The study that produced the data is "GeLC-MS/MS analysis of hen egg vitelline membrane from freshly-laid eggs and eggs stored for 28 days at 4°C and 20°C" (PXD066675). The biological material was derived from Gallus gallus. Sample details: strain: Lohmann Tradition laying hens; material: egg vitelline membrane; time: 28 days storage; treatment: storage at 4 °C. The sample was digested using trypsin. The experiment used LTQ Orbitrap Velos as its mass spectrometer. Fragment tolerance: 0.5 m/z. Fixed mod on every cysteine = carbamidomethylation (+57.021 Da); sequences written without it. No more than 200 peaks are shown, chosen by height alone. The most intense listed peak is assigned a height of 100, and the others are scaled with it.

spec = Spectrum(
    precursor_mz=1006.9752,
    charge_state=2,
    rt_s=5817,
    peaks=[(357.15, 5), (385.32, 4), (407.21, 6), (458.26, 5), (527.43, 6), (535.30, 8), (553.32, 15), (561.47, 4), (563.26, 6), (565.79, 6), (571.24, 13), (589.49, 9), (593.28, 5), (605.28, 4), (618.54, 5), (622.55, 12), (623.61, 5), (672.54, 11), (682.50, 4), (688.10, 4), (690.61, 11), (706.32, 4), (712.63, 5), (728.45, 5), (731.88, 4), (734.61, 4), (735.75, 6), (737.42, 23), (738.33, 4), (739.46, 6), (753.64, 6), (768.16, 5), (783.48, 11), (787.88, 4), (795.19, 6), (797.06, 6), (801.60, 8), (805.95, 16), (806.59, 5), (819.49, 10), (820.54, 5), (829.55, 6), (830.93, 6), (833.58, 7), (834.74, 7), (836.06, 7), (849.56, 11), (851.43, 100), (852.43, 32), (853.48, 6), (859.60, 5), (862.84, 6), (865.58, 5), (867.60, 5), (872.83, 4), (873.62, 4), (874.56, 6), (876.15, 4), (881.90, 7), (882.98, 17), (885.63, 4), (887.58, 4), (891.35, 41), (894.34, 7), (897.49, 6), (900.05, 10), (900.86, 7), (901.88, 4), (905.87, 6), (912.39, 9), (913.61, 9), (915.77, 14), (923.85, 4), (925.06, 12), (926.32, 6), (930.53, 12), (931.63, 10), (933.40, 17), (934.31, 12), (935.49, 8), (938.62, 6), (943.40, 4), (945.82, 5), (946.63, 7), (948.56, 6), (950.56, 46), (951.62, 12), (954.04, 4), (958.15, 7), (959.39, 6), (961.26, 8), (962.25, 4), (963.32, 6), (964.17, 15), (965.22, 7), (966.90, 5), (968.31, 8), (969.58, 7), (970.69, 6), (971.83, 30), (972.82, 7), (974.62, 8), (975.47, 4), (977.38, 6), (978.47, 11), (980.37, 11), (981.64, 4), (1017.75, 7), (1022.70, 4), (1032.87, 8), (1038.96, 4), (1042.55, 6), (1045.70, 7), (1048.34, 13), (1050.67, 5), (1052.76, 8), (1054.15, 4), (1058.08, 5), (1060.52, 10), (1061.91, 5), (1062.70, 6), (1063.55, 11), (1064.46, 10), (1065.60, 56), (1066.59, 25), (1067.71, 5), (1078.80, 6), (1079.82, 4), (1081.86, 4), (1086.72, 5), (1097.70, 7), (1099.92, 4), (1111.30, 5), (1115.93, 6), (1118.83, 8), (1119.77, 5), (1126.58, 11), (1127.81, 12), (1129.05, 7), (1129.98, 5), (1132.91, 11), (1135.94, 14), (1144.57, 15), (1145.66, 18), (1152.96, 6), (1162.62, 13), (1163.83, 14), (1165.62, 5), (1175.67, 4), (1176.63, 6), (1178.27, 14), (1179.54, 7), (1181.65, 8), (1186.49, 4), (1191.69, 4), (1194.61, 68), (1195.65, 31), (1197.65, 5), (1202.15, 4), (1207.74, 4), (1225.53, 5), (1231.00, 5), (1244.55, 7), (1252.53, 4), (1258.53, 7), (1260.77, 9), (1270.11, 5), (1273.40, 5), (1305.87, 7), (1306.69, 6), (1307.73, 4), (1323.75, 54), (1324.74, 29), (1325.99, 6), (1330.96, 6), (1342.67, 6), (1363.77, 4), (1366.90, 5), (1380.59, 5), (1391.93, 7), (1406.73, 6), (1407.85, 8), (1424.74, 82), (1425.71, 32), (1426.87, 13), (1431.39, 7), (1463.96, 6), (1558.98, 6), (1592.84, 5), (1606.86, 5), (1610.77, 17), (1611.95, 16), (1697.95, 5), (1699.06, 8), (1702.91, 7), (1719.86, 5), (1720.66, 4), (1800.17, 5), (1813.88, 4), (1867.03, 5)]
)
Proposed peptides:
1. LTTSWTEEDVNDNTLFK (prob. 0.99)
Modified residues: none
Theoretical neutral mass: 2011.9375 Da
Explained intensity: 41%
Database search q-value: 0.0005
Source protein: Follistatin (FST, Q90844)
Organism: Gallus gallus
Observed mass: 2011.936 Da
Order not fixed by the main ion series: L1-T2, N13-L15, F16-K17
Peak annotations:
385.32: b4-H2O
571.24: b5-H2O
589.49: b5
622.55: y5
623.61: y5 M+1
737.42: y6
738.33: y6 M+1
805.95: y13²⁺
819.49: b7
820.54: b7 M+1
849.56: y14²⁺
851.43: y7
852.43: y7 M+1
900.05: y15²⁺
930.53: b8-H2O
948.56: b8
950.56: y8
951.62: y8 M+1
1063.55: b9
1065.60: y9
1066.59: y9 M+1
1144.57: b10-H2O
1162.62: b10
1176.63: y10-H2O
1194.61: y10
1195.65: y10 M+1
1323.75: y11
1324.74: y11 M+1
1406.73: y12-H2O
1424.74: y12
1425.71: y12 M+1
1610.77: y13
1611.95: y13 M+1
1719.86: b15